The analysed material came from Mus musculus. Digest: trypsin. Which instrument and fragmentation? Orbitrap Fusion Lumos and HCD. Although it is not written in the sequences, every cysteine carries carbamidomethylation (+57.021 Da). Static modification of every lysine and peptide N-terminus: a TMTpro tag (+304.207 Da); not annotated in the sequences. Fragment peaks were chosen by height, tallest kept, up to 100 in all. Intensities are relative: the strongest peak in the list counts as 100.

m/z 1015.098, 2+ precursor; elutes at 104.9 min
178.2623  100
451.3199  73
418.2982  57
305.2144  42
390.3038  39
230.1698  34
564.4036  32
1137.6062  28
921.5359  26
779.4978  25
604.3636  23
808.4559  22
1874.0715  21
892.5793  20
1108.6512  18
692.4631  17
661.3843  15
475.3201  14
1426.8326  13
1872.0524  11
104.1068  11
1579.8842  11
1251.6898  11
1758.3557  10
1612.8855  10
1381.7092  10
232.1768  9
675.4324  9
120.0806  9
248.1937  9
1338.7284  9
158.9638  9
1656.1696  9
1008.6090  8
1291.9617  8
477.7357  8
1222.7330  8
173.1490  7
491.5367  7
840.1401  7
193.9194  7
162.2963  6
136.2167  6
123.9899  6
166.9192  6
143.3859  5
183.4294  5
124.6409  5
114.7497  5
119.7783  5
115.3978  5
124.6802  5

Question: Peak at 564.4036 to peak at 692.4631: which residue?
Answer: For a gap of 128.0595, the match is glutamine (Q), with residue mass 128.0586.

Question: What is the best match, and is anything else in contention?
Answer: IGEGFLTDLSQLK
Match confidence: very high, 99%

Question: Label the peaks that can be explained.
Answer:
451.3199: y1+
418.2982: b1+
305.2144: cleaved tag
390.3038: a1+
564.4036: y2+
1137.6062: b8+
921.5359: b6+
779.4978: y4+
604.3636: b3+
808.4559: b5+
892.5793: y5+
1108.6512: y7+
692.4631: y3+
661.3843: b4+
475.3201: b2+
675.4324: y3-NH3+
120.0806: immonium F

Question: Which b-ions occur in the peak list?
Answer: b1, b2, b3, b4, b5, b6 and b8.

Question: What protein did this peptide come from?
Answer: Glycogen phosphorylase, brain form (Pygb, Q8CI94), residues 508 to 520.

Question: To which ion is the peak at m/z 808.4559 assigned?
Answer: Assignment for m/z 808.4559: b5+, i.e. the first 5 residues (IGEGF), charge 1+.

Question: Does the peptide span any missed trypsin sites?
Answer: None were missed.